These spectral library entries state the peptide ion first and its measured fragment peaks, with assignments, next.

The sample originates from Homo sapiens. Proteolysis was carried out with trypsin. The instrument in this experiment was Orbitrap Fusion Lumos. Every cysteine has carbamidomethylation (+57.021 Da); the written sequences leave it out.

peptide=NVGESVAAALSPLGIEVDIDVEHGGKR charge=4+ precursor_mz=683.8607
```
{120.080, 6}
{129.102, 7}
{136.075, 6}
{175.119, 4} = y(1)
{183.149, 5}
{186.123, 17} = a(2)
{214.117, 5} = b(2)
{221.084, 4}
{225.044, 4}
{239.094, 5}
{268.164, 4} = int. PLG
{299.061, 4}
{355.069, 13}
{359.028, 14}
{429.088, 34}
{517.278, 3}
{554.316, 5} = y(5)
{657.327, 3} = b(7)
{677.347, 5} = y(12) 2+
{711.329, 4} = b(8)-NH3
{733.893, 3} = y(13) 2+
{782.390, 10}
{799.386, 6} = b(9)
{807.428, 4}
{837.047, 4}
{888.434, 3}
{897.457, 4} = y(8)
{898.447, 4}
{911.977, 6}
{967.527, 4} = y(18) 2+
{1038.553, 7} = y(20) 2+
{1074.563, 4}
{1125.560, 7} = y(10)
{1224.623, 5}
{1224.641, 7} = y(11)
{1353.670, 12} = y(12)
{1523.781, 31} = y(14)
{1636.870, 9} = y(15)
{1733.921, 100} = y(16)
{1820.958, 37} = y(17)
```
How sure: 0.99

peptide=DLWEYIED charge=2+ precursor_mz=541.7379
```
{110.071, 25}
{120.081, 72}
{129.102, 39}
{133.793, 17}
{134.044, 99} = y(1)
{136.075, 52} = imm. Y
{143.401, 19}
{147.735, 20}
{158.571, 20}
{159.091, 66} = imm. W
{173.127, 32}
{174.511, 23}
{201.123, 69} = a(2)
{229.117, 27} = b(2)
{244.167, 25}
{245.077, 100} = y(2)-H2O
{295.559, 24}
{305.793, 29}
{316.129, 43} = int. WE
{340.013, 28}
{359.925, 26}
{415.198, 35} = b(3)
{450.060, 27}
{479.197, 42}
{524.153, 44}
{544.240, 46} = b(4)
```
How sure: 0.98